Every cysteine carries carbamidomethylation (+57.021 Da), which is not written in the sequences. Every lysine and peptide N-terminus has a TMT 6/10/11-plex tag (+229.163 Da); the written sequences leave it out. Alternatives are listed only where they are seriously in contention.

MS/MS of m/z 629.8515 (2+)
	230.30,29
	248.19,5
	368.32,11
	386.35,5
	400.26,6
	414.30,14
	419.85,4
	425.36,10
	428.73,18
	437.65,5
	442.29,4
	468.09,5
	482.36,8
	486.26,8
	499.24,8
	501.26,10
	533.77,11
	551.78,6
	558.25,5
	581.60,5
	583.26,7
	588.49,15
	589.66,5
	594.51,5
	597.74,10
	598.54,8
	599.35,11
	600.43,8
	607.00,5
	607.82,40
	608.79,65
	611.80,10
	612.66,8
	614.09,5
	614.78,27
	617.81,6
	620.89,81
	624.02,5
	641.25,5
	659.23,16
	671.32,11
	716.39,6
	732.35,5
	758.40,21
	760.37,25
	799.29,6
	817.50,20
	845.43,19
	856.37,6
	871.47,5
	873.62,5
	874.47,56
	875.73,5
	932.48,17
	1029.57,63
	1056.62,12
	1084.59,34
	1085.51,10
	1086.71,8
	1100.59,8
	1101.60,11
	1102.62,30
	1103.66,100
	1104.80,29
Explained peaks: 620.89: precursor-H2O(2+) | 874.47: b8 | 1084.59: b10 | 760.37: b6 | 758.40: y8 | 817.50: b7 | 845.43: y9 | 932.48: y10 | 659.23: b5 | 414.30: b2 | 1056.62: a10 | 671.32: y7 | 368.32: y3-NH3 | 1085.51: b10 iso1 | 501.26: b3 | 482.36: y5-NH3 | 499.24: y5 | 583.26: y6-NH3 | 856.37: b8-H2O | 386.35: a2 | 641.25: b5-H2O | 442.29: y4
First choice: PSSSATGGPLR
Conf.: 0.99
Modifications: only the fixed ones
Share of listed intensity explained: 39%
Protein: F-box domain-containing protein (PAPYR_8922, A0ABQ8U9N6)
Protein's organism: Paratrimastix pyriformis
Neutral mass: 1257.688 Da
Stretches of unproven order: P9-L10

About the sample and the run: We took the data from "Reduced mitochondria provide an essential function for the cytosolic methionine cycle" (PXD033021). The sample comes from Paratrimastix pyriformis. Conditions of this sample: material: cells; tmt channels: differential centrifugation subcellular fractions (LOPIT). The enzyme used for digestion was trypsin. Spectra were acquired by CID fragmentation; the instrument was Orbitrap Fusion. The fragment scans are low resolution (about ±0.5 m/z).